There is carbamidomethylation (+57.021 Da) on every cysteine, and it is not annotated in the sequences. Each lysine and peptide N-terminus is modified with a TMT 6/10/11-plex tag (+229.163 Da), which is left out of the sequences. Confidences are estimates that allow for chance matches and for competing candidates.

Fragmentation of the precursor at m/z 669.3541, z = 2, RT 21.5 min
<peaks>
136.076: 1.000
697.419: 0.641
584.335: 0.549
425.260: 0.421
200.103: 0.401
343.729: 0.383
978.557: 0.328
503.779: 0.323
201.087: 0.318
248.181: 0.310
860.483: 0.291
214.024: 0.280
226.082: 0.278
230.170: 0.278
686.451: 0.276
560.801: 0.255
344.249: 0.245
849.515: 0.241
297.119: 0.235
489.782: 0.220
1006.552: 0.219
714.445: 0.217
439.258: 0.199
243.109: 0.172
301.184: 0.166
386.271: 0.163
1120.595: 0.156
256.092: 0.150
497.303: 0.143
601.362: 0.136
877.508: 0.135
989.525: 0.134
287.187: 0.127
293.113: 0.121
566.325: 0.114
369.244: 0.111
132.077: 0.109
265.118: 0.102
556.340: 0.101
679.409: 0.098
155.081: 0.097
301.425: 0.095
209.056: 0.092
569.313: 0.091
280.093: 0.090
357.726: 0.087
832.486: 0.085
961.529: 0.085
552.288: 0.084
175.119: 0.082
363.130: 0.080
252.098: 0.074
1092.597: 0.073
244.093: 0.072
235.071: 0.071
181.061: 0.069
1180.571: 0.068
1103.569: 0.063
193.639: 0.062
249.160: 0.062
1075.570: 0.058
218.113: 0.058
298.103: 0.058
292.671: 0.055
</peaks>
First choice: RQSLYENQA
Posterior probability: 99%
Other contenders: nothing close
Modified residues: only the fixed ones; Chemical formula: C54[13C]4H93N16[15N]O19; Monoisotopic mass: 1336.6938 Da; Precursor mass error: -0.1 ppm; Explained intensity: 63%; Backbone bonds with an ion: 6 of 8; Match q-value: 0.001; Measured neutral mass: 1336.694 Da; Residues whose order the peaks leave open: Q2-S3, Q8-A9
Ions assigned: immonium Y (136.076), y2-H2O (200.103), y2-NH3 (201.087), y2 (218.113), internal-EN-H2O (226.082), tag ion (230.170), internal-NQ (243.109), internal-EN (244.093), internal-YE-CO (265.118), internal-YE (293.113), b4^2 (357.726), b1 (386.271), b5^2 (439.258), b2-NH3 (497.303), b6^2 (503.779), b7-NH3^2 (552.288), b7^2 (560.801), b3-NH3 (584.335), b3 (601.362), a4 (686.451), b4-NH3 (697.419), b4 (714.445), a5 (849.515), b5-NH3 (860.483), b5 (877.508), a6 (978.557), b6-NH3 (989.525), b6 (1006.552), a7 (1092.597), b7-NH3 (1103.569), b7 (1120.595)

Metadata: Species of origin: Mus musculus. enzyme=trypsin. Fragment spectra were generated by HCD and measured on Q Exactive HF.